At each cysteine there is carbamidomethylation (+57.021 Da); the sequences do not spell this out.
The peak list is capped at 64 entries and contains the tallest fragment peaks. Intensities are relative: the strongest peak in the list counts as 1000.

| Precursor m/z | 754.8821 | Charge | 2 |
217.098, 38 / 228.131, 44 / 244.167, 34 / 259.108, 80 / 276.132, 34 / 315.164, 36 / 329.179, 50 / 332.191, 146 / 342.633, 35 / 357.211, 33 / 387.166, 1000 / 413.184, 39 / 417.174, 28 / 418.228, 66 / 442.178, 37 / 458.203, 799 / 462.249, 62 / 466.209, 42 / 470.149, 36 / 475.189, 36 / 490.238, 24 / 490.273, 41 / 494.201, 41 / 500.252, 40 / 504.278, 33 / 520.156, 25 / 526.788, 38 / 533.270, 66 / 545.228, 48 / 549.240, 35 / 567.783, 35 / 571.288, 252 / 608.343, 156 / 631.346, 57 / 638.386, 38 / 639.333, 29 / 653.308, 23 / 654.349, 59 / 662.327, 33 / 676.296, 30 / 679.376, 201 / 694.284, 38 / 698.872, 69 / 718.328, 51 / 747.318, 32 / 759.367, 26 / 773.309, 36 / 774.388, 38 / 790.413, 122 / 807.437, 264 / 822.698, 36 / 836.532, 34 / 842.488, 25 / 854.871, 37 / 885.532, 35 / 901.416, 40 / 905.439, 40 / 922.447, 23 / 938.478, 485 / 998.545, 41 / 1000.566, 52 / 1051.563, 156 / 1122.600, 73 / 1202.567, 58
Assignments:
y3+	332.191
y5+	608.343
y6+	679.376
y7+	807.437
y8+	938.478
y9+	1051.563
y10+	1122.600
b2+	259.108
b3+	387.166
b4+	458.203
b5+	571.288
b8+	901.416
y3-NH3+	315.164
y7-NH3+	790.413
Assignment: [-17.0265]-QFQALMQAYINAK
Confidence in the match: very high
Monoisotopic mass: 1507.7493 Da
Precursor error: +0.2 ppm
Backbone bonds with an ion: 8 of 12
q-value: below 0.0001
Order not shown by the fragments: Q1-F2, Y9-I10, N11-K13

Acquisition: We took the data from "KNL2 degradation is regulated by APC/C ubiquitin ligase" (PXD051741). The sample is from Arabidopsis thaliana. Recorded for this sample: extract: IgG bead affinity purification, in-gel tryptic digest. Peptides were produced with trypsin as the protease. Mass spectrometer: maXis.